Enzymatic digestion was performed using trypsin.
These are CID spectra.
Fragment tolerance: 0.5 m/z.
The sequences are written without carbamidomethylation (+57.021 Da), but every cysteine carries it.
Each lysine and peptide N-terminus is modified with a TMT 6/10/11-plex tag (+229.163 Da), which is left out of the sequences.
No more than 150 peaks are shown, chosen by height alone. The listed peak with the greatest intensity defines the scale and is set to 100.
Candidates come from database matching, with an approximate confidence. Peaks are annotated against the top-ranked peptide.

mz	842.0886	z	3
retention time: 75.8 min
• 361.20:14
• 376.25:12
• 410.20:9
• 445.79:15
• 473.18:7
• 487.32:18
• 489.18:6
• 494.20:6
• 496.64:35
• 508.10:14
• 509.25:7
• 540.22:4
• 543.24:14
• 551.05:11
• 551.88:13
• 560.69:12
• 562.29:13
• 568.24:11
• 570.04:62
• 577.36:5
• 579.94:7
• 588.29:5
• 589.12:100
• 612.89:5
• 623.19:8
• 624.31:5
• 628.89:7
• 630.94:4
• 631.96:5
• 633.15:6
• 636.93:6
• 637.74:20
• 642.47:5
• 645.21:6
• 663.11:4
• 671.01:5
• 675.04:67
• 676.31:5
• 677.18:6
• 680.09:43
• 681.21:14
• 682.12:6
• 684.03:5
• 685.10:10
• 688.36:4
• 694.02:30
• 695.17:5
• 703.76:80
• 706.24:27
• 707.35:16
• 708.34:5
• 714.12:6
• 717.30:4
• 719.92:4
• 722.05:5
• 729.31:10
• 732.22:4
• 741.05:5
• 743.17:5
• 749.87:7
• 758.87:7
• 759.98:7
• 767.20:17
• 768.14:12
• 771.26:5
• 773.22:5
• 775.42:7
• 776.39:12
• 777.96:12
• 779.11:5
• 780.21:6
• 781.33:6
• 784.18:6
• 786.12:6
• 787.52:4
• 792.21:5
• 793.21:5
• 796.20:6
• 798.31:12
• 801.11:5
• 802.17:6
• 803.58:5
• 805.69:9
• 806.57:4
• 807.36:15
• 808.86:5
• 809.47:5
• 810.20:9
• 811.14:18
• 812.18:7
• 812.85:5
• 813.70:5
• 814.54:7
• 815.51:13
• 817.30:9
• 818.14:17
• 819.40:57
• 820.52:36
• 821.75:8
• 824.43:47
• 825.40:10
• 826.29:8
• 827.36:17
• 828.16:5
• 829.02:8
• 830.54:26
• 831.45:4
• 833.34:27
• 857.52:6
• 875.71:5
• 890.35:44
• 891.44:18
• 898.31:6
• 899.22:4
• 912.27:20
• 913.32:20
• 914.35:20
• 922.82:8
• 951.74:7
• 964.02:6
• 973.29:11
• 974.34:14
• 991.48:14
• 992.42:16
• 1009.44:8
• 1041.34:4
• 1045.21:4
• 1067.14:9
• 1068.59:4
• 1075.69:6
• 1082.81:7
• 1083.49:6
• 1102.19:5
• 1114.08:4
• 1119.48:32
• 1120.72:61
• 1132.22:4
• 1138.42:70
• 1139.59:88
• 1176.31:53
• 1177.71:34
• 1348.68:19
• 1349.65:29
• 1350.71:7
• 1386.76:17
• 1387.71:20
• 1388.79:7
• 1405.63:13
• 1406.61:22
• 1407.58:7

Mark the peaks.
361.20 y2 +WR, 508.10 y3 +F, 623.19 y4 +D, 680.09 y5 +G, 811.14 y6 +M, 912.27 y7 +T, 1041.34 y8 +E, 1138.42 y9 +P, 675.04 y11(2+) +PL, 1405.63 y12 +G, 703.76 y12(2+), 767.20 y13(2+) +Q, 543.24 b3 +QNA, 706.24 b4 +Y, 819.40 b5 +I, 890.35 b6 +A, 1119.48 b8 +TQ, 637.74 b10(2+) +GP, 1386.76 b11 +L, 694.02 b11(2+), 807.36 b13(2+) +PE, 793.21 y6-H2O, 991.48 y17(2+) or b7, 681.21 y5 isotope, 707.35 b4 isotope, 812.18 y6 isotope, 820.52 b5 isotope, 891.44 b6 isotope

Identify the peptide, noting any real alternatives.
1. QNAYIATQGPLPETMGDFWR 99%

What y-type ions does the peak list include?
y2, y3, y4, y5, y6, y7, y8, y9, y11, y12 and y13.

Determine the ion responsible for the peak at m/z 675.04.
m/z: 675.04 | Ion: y11(2+) | Description: the last 11 residues (PLPETMGDFWR), charge 2+

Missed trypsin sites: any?
Zero.